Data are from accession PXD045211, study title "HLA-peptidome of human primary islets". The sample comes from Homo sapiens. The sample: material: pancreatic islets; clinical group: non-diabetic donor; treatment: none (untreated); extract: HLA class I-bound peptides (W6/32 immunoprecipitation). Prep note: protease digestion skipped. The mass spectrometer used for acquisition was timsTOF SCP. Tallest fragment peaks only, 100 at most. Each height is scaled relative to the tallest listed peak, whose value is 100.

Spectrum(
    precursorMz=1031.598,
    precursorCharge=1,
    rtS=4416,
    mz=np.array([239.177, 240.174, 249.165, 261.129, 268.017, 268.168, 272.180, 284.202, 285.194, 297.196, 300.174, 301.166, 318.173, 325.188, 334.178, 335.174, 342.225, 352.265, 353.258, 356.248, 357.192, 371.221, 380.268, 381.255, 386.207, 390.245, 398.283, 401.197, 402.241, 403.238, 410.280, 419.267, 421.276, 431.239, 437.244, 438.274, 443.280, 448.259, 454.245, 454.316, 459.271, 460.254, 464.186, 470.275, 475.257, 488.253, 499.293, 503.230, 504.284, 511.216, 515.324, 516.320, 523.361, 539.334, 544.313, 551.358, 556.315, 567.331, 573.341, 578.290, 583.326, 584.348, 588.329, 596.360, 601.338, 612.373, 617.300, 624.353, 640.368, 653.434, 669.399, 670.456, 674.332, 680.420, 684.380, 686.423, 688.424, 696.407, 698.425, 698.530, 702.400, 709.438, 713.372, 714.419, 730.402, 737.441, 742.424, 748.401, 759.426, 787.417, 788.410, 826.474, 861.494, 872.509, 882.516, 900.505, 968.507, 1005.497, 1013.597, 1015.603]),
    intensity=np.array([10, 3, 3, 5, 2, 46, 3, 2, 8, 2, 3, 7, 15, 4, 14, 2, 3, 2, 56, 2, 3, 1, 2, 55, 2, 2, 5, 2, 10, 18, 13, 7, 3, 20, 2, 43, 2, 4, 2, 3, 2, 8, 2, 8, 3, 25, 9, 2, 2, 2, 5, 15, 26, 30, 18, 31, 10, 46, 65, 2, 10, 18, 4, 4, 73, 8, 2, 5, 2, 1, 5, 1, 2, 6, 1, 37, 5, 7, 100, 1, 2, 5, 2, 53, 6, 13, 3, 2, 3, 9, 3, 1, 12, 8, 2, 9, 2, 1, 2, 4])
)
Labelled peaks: 698.425 -> y6; 861.494 -> y7 +Y; 334.178 -> b3 +GLY; 431.239 -> b4 +P; 488.253 -> b5 +G; 601.338 -> b6 +L; 714.419 -> b7 +I; 900.505 -> b8 +W; 300.174 -> y2-H2O; 583.326 -> b6-H2O; 696.407 -> b7-H2O; 403.238 -> a4; 460.254 -> a5; 573.341 -> a6; 686.423 -> a7; 872.509 -> a8; 1013.597 -> parent-H2O; 268.168 -> int. PGL; 284.202 -> int. GLI; 381.255 -> int. PGLI; 470.275 -> int. GLIW; 567.331 -> int. PGLIW
Match: GLYPGLIWL
Est. probability: 0.99
Alternative assignments: nothing close
PTMs: none
Formula: C53H78N10O11
Monoisotopic mass: 1030.5852 Da
Intensity explained: 54%
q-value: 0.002
Protein: Interferon regulatory factor 6 (IRF6, O14896)
Protein positions: 21-29
Taxon: Homo sapiens
Measured neutral mass: 1030.591 Da